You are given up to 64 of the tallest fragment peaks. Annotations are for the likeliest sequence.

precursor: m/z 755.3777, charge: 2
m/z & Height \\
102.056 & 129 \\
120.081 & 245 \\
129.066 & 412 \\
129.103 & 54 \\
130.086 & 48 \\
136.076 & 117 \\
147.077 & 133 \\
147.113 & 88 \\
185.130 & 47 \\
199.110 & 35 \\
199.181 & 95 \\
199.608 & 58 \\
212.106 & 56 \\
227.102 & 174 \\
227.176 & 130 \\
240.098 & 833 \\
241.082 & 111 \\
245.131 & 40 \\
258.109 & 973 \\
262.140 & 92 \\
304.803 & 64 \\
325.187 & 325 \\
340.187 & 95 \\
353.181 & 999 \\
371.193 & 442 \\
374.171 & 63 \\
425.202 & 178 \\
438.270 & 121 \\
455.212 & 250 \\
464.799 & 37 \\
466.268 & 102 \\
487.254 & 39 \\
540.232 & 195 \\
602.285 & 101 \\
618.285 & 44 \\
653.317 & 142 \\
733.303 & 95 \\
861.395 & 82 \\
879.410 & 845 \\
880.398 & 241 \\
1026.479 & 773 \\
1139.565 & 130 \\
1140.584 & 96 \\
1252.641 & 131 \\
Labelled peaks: b3-18 (353.18); b2 (258.11); y7 (879.41); b2-18 (240.10); y8 (1026.48); b3 (371.19); int PEID (455.21); imm F (120.08); y4 (540.23); y3 (425.20); int PE (227.10); y5 (653.32); y10 (1252.64); y9 (1139.57); int LI (227.18); a1 (102.06); imm Y (136.08); b2-17 (241.08); b4-18 (466.27); int PEI (340.19); int LI-28 (199.18); int PEIDYD (733.30); y2 (262.14); y1 (147.11); y7-18 (861.40); int FPE (374.17); y1-18 (129.10); y1-17 (130.09); int FP (245.13); int IFPE (487.25)
Assignment: EQLIFPEIDYDK - secure, 99%
Modified residues: none; Molecular formula: C70H104N14O23; Theoretical neutral mass: 1508.7399 Da; Precursor error: +0.6 ppm; Intensity explained: 81%; Backbone bonds with an ion: 9 of 11; Protein: Large ribosomal subunit protein uL5 (rplE, P12877); Residues: 134-145; Organism: Bacillus subtilis; Observed mass: 1508.741 Da; Order taken from the database: E1-Q2, P6-E7

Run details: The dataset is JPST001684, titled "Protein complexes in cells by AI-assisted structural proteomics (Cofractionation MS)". Source organism: Bacillus subtilis subsp. subtilis str. 168. Sample details: strain: 168. Cleavage enzyme: trypsin. Measured on Q Exactive.